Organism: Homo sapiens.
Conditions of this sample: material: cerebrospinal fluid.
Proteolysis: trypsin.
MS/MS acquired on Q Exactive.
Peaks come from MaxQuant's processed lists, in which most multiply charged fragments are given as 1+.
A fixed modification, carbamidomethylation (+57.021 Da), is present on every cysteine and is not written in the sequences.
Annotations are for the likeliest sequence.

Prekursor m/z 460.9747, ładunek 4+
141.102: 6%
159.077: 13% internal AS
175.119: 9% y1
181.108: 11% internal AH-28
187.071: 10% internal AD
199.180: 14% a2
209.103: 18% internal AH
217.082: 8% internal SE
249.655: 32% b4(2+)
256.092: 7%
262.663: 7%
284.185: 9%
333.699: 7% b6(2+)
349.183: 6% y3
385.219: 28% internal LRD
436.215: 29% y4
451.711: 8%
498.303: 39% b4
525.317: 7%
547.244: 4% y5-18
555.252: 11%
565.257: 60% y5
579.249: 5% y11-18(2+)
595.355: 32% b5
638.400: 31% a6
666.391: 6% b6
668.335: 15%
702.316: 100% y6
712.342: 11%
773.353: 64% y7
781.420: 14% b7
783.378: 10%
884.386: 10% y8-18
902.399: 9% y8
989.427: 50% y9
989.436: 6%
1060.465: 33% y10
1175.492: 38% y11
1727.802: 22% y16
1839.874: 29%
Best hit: LLRDPADASEAHESSSR (very strong, 99%)
PTMs: none
Theoretical neutral mass: 1839.8711 Da
Precursor error: -0.8 ppm
Matched intensity: 85%
Organism: Homo sapiens
Neutral mass: 1839.870 Da
Order taken from the database: L2-D4